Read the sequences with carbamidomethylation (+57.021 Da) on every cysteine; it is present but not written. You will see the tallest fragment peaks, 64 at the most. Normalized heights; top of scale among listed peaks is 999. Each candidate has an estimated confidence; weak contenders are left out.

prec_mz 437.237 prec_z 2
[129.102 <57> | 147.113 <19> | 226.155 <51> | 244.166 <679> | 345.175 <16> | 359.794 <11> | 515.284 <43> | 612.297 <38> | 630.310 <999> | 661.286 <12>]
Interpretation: DGLKTDPK, 0.90
Calculated mass: 872.4603 Da; Cleavages seen: 3 of 7; Observed mass: 872.459 Da; Residues the ladder does not order: D1-T5
Peak annotations: 147.113: y1; 244.166: y2; 515.284: b5; 630.310: b6; 129.102: y1-H2O; 226.155: y2-H2O; 612.297: b6-H2O; 345.175: internal KTD

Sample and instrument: The sample analysed here came from Actinidia chinensis. Sample details: material: extracellular vesicles from pollen; treatment: germinated pollen; medium: germination medium (10% sucrose, boric acid, calcium nitrate). Peptides were generated by digestion with trypsin. Measured on TripleTOF 6600.